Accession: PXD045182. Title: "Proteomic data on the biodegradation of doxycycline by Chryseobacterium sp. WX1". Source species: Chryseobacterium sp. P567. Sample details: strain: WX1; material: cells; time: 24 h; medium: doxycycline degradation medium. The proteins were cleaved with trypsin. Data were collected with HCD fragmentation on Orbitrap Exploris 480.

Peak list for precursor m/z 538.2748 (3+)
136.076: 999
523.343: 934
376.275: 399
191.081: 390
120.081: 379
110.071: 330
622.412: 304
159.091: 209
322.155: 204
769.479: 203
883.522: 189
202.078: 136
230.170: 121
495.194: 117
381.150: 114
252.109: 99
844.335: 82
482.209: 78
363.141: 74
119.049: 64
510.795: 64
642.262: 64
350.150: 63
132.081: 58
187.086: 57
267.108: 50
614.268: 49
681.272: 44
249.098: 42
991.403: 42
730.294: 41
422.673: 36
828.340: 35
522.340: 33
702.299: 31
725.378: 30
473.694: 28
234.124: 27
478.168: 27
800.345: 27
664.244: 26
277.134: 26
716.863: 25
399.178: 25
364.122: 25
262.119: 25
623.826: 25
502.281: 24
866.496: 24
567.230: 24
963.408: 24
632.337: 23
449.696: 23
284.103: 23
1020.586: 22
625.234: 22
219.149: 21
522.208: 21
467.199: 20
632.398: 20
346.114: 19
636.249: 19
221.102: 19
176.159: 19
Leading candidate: YWNEHNFVFK[TMT6plex]
Probability: 99%
Modified residues: a TMT 6/10/11-plex tag on K10 | Mass error: -0.7 ppm | Bonds covered: 8 of 9 | Observed mass: 1611.803 Da
Ion assignments:
136.076: 999 imm. Y
523.343: 934 y_2
376.275: 399 y_1
191.081: 390 ?
120.081: 379 imm. F
110.071: 330 imm. H
622.412: 304 y_3
159.091: 209 imm. W
322.155: 204 a_2
769.479: 203 y_4
883.522: 189 y_5
202.078: 136 ?
230.170: 121 cleaved tag
495.194: 117 int. NEHN
381.150: 114 int. NEH
252.109: 99 int. HN
844.335: 82 b_6
482.209: 78 ?
363.141: 74 int. NEH-H2O
119.049: 64 ?
510.795: 64 y_6 2+
642.262: 64 ?
350.150: 63 b_2
132.081: 58 ?
187.086: 57 ?
267.108: 50 int. EH
614.268: 49 ?
681.272: 44 ?
249.098: 42 int. EH-H2O
991.403: 42 b_7
730.294: 41 b_5
422.673: 36 b_6 2+
828.340: 35 ?
522.340: 33 ?
702.299: 31 a_5
725.378: 30 y_9 2+
473.694: 28 ?
234.124: 27 int. NF-CO
478.168: 27 ?
800.345: 27 ?
664.244: 26 ?
277.134: 26 ?
716.863: 25 y_9-NH3 2+
399.178: 25 int. HNF
364.122: 25 ?
262.119: 25 int. NF
623.826: 25 y_8-NH3 2+
502.281: 24 y_6-NH3 2+
866.496: 24 y_5-NH3
567.230: 24 int. WNEH
963.408: 24 a_7
632.337: 23 y_8 2+
449.696: 23 ?
284.103: 23 ?
1020.586: 22 y_6
625.234: 22 ?
219.149: 21 ?
522.208: 21 ?
467.199: 20 ?
632.398: 20 ?
346.114: 19 ?
636.249: 19 ?
221.102: 19 ?
176.159: 19 ?